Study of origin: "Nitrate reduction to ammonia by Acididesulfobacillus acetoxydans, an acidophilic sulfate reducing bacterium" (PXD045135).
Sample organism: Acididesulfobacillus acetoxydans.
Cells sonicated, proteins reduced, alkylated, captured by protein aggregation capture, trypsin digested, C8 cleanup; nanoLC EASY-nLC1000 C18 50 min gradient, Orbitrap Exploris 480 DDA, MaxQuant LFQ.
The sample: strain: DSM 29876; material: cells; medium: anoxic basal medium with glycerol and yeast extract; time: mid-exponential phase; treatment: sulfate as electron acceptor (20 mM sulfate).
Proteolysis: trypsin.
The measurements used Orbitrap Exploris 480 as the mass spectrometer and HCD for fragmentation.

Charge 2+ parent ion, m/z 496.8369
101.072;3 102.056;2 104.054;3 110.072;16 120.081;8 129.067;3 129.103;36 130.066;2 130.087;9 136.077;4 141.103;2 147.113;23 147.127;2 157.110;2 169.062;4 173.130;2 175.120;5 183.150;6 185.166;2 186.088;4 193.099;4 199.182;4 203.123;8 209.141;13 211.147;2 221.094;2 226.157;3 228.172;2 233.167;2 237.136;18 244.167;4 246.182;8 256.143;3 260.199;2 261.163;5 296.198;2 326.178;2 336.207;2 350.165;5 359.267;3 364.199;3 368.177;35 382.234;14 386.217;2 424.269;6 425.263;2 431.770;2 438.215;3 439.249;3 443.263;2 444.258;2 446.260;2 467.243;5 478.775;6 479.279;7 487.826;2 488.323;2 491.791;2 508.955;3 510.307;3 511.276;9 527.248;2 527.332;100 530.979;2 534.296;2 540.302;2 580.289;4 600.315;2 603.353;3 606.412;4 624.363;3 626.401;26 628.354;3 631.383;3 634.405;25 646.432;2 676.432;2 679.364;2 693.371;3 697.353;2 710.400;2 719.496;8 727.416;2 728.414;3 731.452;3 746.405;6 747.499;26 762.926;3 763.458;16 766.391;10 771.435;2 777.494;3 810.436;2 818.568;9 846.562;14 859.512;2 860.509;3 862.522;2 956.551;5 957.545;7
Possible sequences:
1. RPAVPILVK, probability 99%
Formula: C47H85N13O10
Mass error: +5.0 ppm
Matched intensity: 30%
Bond coverage: 5 of 8
Source protein: Glutamine--fructose-6-phosphate aminotransferase [isomerizing] (glmS, A0A8S0VW29)
Observed mass: 991.659 Da
Annotation: 147.11 is y1; 246.18 is y2; 359.27 is y3; 424.27 is b4; 261.16 is b5^2; 634.41 is b6; 747.50 is b7; 846.56 is b8; 129.10 is y1-H2O; 130.09 is y1-NH3; 228.17 is y2-H2O; 237.14 is b2-NH3; 606.41 is a6; 719.50 is a7; 818.57 is a8; 487.83 is prec-H2O^2; 488.32 is prec-NH3^2
Probable co-eluting peptide: MVHVPVVGR/2 at m/z 497.29, with 175.12 is y1; 368.18 is b3; 467.24 is b4; 527.33 is y5; 626.40 is y6; 763.46 is y7